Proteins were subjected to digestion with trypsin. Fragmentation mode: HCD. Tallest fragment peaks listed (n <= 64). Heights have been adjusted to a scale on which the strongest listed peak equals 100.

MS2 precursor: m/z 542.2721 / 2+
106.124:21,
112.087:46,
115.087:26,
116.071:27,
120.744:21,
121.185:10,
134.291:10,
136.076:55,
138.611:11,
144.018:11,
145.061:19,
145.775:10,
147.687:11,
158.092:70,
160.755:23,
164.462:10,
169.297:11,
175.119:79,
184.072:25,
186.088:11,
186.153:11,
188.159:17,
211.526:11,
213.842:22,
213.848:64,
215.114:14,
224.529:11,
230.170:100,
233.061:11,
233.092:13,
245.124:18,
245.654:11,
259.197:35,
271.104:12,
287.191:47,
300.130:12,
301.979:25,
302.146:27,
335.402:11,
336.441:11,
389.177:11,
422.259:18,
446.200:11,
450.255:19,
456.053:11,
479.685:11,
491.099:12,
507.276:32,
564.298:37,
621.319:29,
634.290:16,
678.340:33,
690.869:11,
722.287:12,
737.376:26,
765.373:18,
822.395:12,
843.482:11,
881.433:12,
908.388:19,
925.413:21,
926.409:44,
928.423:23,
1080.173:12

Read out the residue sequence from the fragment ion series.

Charge 2+ and m/z 542.2721 put the neutral mass of the precursor at 1082.530 Da.

Series: b; read from: N-terminus; start: a proton (1.007):
b1 287.191: +286.184 = G with the terminal +229.16
b2 450.255: +163.064 = Y
b3 507.276: +57.021 = G
b4 564.298: +57.022 = G
b5 621.319: +57.021 = G
b6 678.340: +57.021 = G
b7 765.373: +87.033 = S
b8 822.395: +57.022 = G
How far from the last b ion to MH+ minus water? 243.13 = a mass that would fit R + S

Together the steps give [TMT6plex]-GYGGGGSG[gap 243.13], with each open stretch written as its mass.

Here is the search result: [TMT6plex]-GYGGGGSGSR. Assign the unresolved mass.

- SR: calculated 243.133, observed 243.13
Peptide mass: 1082.531 Da (calculated).

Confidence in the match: very high
Annotated peaks: 175.12 -> y1, 634.29 -> y8, 287.19 -> b1, 450.26 -> b2, 507.28 -> b3, 564.30 -> b4, 621.32 -> b5, 678.34 -> b6, 765.37 -> b7, 822.40 -> b8, 158.09 -> y1-17, 245.12 -> y2-17, 302.15 -> y3-17, 389.18 -> y4-17, 446.20 -> y5-17, 259.20 -> a1, 422.26 -> a2, 737.38 -> a7, 112.09 -> R-17 immonium, 136.08 -> Y immonium, 230.17 -> intact tag